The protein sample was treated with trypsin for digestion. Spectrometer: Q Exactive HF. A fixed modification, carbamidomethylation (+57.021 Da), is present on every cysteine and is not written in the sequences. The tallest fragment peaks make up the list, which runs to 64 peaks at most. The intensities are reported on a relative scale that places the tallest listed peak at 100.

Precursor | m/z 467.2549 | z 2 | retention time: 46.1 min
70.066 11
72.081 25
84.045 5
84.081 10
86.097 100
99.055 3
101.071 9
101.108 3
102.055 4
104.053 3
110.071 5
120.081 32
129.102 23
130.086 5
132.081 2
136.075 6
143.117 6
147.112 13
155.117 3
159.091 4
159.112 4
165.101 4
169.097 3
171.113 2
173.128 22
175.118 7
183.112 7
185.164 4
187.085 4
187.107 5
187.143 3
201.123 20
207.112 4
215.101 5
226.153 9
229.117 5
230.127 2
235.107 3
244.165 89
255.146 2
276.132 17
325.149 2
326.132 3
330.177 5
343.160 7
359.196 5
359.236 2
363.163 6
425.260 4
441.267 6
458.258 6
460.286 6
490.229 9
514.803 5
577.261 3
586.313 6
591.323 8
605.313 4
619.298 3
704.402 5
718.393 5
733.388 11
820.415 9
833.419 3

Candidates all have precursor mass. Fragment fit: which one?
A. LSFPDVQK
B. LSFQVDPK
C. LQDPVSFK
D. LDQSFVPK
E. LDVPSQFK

B = LSFQVDPK. Matched b and y ions by option: 5 for A, 8 for B, 2 for C, 4 for D and 3 for E.

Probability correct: 99%
Peak identities:
70.07 immonium P
72.08 immonium V
84.05 immonium Q-17
84.08 immonium K-17
86.10 immonium L/I
101.07 immonium Q
101.11 immonium K
120.08 immonium F
129.10 y1-18
130.09 y1-17
147.11 y1
173.13 a2
183.11 b2-18
187.11 int(VD-28)
201.12 b2
207.11 int(SF-28)
215.10 int(VD)
226.15 y2-18
235.11 int(SF)
244.17 y2
276.13 int(FQ)
330.18 b3-18
343.16 int(QVD)
359.20 y3
363.16 int(SFQ)
458.26 y4
490.23 int(FQVD)
586.31 y5
733.39 y6
820.42 y7